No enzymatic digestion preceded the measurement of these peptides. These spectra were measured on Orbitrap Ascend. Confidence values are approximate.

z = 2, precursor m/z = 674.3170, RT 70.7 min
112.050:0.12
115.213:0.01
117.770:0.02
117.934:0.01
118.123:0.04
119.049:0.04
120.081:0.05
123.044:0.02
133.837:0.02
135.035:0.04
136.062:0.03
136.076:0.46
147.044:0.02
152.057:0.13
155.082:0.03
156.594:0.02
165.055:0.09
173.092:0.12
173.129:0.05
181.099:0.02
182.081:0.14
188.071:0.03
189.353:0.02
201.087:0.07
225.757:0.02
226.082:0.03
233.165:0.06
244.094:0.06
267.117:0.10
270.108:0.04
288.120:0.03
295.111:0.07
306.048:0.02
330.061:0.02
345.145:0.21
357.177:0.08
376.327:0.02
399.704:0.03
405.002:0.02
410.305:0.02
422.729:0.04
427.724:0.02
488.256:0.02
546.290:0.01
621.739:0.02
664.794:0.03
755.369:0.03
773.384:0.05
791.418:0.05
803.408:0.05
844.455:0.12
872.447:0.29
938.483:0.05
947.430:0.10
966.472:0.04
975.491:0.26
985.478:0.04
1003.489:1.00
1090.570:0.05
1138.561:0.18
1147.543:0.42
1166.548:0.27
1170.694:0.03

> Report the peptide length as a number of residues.
Number of residues: 11.

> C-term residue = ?
Tyrosine [Y].

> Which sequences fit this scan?
AESIDRTVMYY
Confidence: very strong, 99%

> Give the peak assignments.
136.08: immonium Y; 173.09: a2+; 182.08: y1+; 201.09: b2+; 267.12: int. MY-CO; 270.11: b3-H2O+; 288.12: b3+; 295.11: int. MY; 345.15: y2+; 427.72: b8-H2O++; 755.37: b7-H2O+; 773.38: b7+; 844.46: a8+; 872.45: b8+; 947.43: y7+; 975.49: a9+; 985.48: b9-H2O+; 1003.49: b9+; 1138.56: a10+; 1147.54: y9+; 1166.55: b10+